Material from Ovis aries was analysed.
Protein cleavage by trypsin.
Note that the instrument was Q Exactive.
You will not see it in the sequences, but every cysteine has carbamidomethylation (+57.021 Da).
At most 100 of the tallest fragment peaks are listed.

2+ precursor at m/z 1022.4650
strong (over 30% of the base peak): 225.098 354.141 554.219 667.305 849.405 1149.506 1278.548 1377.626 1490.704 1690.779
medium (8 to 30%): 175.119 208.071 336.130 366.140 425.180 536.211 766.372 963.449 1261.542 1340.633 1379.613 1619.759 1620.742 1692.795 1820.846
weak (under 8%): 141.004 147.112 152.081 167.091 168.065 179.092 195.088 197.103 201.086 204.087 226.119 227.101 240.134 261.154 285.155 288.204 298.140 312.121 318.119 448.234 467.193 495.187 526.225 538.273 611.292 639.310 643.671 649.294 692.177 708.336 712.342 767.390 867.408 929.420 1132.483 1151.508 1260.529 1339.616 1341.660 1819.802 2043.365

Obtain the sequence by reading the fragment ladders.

The neutral mass calculated from the precursor m/z 1022.4650 and charge 2+ is 2042.915 Da.

Starting from water plus a proton (19.018), the y series reads from the C-terminus:
y1 175.119: +156.101 = R
y2 288.204: +113.085 = L/I
y3 448.234: +160.030 = C(+57.02)
y4 611.292: +163.058 = Y
y5 712.342: +101.050 = T
y6 849.405: +137.063 = H
y7 963.449: +114.044 = N
y9 1149.506: +186.057 = possibly A + D, or E + G
y10 1278.548: +129.042 = E
y11 1377.626: +99.078 = V
y12 1490.704: +113.078 = L/I
y13 1619.759: +129.055 = E
y14 1690.779: +71.020 = A
y15 1819.802: +129.023 = E
From the last y ion to the intact peptide (MH+): 224.12 = a gap, left open

b ladder from the N-terminus, baseline proton = 1.007:
b2 225.098: +224.091 = possibly H + S
b3 354.141: +129.043 = E
b4 425.180: +71.039 = A
b5 554.219: +129.039 = E
b6 667.305: +113.086 = L/I
b7 766.372: +99.067 = V

Partial sequence: <gap 224.091>EAELVE<gap 186.057>NHTYCLR. Mass does not tell L from I, so L stands for either.

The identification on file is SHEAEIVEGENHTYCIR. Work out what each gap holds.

SH accounts for the 224.091 gap (calc. 224.091).
GE accounts for the 186.057 gap (calc. 186.064).
Peptide mass: 2042.912 Da (calculated).

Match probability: 99%
Labelled peaks: y1 = 175.119, a2 = 197.103, internal EA = 201.086, b2 = 225.098, y2 = 288.204, b3-H2O = 336.130, b3 = 354.141, b4 = 425.180, y3 = 448.234, a5 = 526.225, b5-H2O = 536.211, b5 = 554.219, y4 = 611.292, a6 = 639.310, b6-H2O = 649.294, b6 = 667.305, y5 = 712.342, b7 = 766.372, y6 = 849.405, y7 = 963.449, y9-NH3 = 1132.483, y9 = 1149.506, y10-H2O = 1260.529, y10-NH3 = 1261.542, y10 = 1278.548, y11 = 1377.626, y12 = 1490.704, y13 = 1619.759, y14 = 1690.779, y15 = 1819.802